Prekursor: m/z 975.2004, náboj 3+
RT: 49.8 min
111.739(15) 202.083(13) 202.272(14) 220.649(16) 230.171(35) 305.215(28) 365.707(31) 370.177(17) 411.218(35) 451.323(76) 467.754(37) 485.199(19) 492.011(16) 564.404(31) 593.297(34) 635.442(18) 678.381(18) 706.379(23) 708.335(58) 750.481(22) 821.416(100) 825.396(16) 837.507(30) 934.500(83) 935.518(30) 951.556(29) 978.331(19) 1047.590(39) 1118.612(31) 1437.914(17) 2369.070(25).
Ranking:
1. [+304.2071]-ENC[+57.0215]LILAVSPANSDLANSDALK[+304.2071], 0.99
Modifications: a TMTpro tag on the N-terminus, carbamidomethylation on C3 and a TMTpro tag on K22
Calculated mass: 2922.5618 Da
Precursor error: +6.0 ppm
Explained intensity: 65%
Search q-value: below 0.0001
Measured neutral mass: 2922.579 Da
Peaks accounted for: 202.083 is int NS | 305.215 is tag ion | 370.177 is int SPAN | 451.323 is y1 | 467.754 is y6-NH3++ | 485.199 is int PANSD | 564.404 is y2 | 635.442 is y3 | 708.335 is b3 | 750.481 is y4 | 821.416 is b4 | 837.507 is y5 | 934.500 is b5 | 951.556 is y6 | 1047.590 is b6 | 1118.612 is b7

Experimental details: Sample origin: Mus musculus. Sample details: material: medial prefrontal cortex. The proteins were cleaved with trypsin. For these measurements the instrument was Orbitrap Fusion Lumos.